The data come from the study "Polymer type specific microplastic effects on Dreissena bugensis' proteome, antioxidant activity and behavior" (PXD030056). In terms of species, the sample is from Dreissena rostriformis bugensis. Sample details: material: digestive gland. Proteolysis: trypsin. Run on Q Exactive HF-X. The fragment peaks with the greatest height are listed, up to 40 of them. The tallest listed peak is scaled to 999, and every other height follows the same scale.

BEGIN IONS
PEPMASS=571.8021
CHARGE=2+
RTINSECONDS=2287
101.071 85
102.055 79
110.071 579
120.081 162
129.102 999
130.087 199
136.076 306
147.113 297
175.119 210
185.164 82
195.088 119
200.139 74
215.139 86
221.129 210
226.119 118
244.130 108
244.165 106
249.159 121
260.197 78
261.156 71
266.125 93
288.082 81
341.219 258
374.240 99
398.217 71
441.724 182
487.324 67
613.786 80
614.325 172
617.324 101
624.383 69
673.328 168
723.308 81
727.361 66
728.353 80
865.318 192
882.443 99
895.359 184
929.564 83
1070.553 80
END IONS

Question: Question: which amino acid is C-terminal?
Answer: K = lysine.

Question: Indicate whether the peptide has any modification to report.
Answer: No, none to report.

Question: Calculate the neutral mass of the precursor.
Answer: Taking the proton mass 1.00728 off the m/z and then multiplying by 2 gives 1141.590 Da.

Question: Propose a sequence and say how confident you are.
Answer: FLHQGEGLNK (0.99)

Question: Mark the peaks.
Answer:
129.102 → y1-H2O
110.071 → imm(H)
147.113 → y1
130.087 → y1-NH3
441.724 → b8^2
120.081 → imm(F)
244.130 → y2-NH3
617.324 → y6
374.240 → y3
882.443 → b8
101.071 → imm(Q)
728.353 → y7-NH3
102.055 → imm(E)
398.217 → b3
261.156 → b2
727.361 → y7-H2O

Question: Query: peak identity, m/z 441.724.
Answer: The peak at m/z 441.724 is the ion b8^2, which here means the first 8 residues (FLHQGEGL), charge 2+.